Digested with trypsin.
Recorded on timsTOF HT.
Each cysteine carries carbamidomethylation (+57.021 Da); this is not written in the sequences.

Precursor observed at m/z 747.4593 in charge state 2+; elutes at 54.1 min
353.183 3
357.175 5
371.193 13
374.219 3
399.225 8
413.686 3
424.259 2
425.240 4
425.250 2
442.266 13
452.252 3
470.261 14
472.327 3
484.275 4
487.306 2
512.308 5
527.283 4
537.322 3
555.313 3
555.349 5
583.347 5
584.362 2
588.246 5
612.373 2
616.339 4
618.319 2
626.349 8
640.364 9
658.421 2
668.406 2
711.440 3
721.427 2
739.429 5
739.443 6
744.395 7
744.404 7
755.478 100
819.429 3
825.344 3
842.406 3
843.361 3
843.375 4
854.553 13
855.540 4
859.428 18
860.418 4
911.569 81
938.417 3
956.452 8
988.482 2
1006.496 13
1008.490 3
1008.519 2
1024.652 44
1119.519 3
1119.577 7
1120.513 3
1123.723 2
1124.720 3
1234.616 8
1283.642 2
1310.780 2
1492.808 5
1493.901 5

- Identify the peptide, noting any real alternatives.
  LAADVLGVPSVIIAR [99%]

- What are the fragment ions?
  353.18 b4-H2O; 357.18 AADV internal; 371.19 b4; 399.23 ADVL internal; 442.27 a5; 452.25 b5-H2O; 470.26 b5; 472.33 y4; 555.35 a6; 583.35 b6; 612.37 a7; 640.36 b7; 658.42 y6; 711.44 a8; 721.43 b8-H2O; 739.43 b8; 755.48 y7; 854.55 y8; 911.57 y9; 1024.65 y10; 1123.72 y11; 1124.72 y11 13C; 1493.90 prec
Another precursor seems to contribute: MVNENPSALYLFDQELAQR [z=3] - 588.25 b5; 616.34 y5; 744.40 y6; 859.43 y7; 956.45 b9; 1006.50 y8; 1119.52 b10; 1119.58 y9